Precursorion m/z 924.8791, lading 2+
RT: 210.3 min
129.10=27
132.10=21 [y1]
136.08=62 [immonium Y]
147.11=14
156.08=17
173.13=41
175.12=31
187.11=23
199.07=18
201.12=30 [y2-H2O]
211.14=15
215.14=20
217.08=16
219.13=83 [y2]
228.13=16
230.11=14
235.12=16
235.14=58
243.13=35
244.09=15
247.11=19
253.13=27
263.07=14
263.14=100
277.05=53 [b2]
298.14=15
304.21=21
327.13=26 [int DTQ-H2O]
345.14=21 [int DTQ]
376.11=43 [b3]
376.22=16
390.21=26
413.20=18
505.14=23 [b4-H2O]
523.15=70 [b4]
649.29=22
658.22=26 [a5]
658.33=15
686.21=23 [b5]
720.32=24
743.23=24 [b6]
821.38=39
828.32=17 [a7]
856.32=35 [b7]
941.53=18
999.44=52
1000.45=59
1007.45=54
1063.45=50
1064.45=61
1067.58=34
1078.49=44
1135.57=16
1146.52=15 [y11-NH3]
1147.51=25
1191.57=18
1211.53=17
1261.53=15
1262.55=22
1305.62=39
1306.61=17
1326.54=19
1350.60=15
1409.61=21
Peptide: C(+58.01)DVM(+15.99)YGIDDTQDTVSL
Posterior probability: 99%
Mods: carboxymethylation on C1 and oxidation on M4 | Formula: C75H117N17O33S2 | Theoretical neutral mass: 1847.7441 Da | Mass error: -0.3 ppm | Bonds covered: 8 of 15 | Source protein: Versican core protein (VCAN, F7ECL4) | Protein positions: 130-145 | Precursor neutral mass: 1847.744 Da | Cleavage: one end was not made by the enzyme | Order not shown by the fragments: C1-D2, D8-V14

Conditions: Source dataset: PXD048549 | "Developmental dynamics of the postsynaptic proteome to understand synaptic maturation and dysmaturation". The study covers Callithrix jacchus and Mus musculus. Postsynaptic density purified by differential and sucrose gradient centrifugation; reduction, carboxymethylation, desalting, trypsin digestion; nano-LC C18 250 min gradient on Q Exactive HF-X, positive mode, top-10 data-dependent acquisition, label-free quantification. Experimental condition: health: normal; time: adult; extract: postsynaptic density fraction. The protein sample was treated with trypsin for digestion. The measurements used Q Exactive HF-X as the mass spectrometer and HCD for fragmentation.